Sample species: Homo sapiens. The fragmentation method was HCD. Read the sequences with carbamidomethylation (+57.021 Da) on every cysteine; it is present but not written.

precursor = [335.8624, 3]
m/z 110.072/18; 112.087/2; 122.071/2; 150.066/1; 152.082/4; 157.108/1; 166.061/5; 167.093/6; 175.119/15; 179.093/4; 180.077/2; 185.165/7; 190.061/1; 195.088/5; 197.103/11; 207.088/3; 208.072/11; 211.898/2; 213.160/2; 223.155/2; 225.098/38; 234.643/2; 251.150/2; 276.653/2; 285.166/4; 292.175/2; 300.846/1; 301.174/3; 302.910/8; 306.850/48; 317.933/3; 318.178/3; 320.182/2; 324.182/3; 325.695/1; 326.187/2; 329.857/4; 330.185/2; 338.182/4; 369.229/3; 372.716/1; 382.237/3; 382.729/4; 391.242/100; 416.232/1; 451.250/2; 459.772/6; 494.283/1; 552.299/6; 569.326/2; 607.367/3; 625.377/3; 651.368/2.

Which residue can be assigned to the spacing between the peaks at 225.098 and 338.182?
With a residue mass of 113.084, leucine or isoleucine (L/I) matches the gap of 113.084.

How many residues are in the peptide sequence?
The peptide has 8 residues.

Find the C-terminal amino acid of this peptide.
R, arginine.

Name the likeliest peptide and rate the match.
1) SHLVTHRR, 99%

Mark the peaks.
immonium H at 110.07, immonium R-NH3 at 112.09, y1-H2O at 157.11, y1 at 175.12, internal LV-CO at 185.17, a2 at 197.10, b2-H2O at 207.09, internal LV at 213.16, internal HL-CO at 223.16, b2 at 225.10, y3²⁺ at 234.64, internal HL at 251.15, y4-NH3²⁺ at 276.65, y4²⁺ at 285.17, y7³⁺ at 306.85, y5-H2O²⁺ at 325.70, y5-NH3²⁺ at 326.19, precursor-H2O³⁺ at 329.86, precursor-NH3³⁺ at 330.19, b3 at 338.18, y6-H2O²⁺ at 382.24, y6-NH3²⁺ at 382.73, y6²⁺ at 391.24, b7²⁺ at 416.23, y3-NH3 at 451.25, y7²⁺ at 459.77, internal VTHR at 494.28, y4-NH3 at 552.30, y4 at 569.33, y5-NH3 at 651.37